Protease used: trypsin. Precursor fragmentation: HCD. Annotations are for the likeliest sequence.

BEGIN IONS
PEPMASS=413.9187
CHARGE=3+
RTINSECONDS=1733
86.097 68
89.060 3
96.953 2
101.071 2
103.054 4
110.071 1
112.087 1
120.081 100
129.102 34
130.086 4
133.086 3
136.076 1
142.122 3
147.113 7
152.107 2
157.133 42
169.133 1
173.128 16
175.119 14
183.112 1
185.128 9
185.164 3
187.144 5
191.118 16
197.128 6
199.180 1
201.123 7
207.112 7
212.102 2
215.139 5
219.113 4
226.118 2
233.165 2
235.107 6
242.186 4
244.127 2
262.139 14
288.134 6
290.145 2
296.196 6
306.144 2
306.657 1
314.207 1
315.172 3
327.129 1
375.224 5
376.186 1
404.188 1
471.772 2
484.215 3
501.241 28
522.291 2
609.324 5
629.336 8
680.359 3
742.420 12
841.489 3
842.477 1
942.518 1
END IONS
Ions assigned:
  175.119 y1
  290.145 y2
  404.188 y3
  501.241 y4
  629.336 y5
  315.172 y5^2
  742.420 y6
  841.489 y7
  471.772 y8^2
  185.128 b2
  484.215 y4-17
  306.657 y5-17^2
  157.133 a2
  296.196 internal LTV-18
  314.207 internal LTV
  327.129 internal PND
  86.097 imm. L/I
  112.087 imm. R-17
Putative peptide: AILTVLKPNDR (0.99)
Mods: none
Error: -0.3 ppm
Intensity explained: 41%
Bonds covered: 9 of 10
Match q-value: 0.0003
Residues the ladder does not order: A1-I2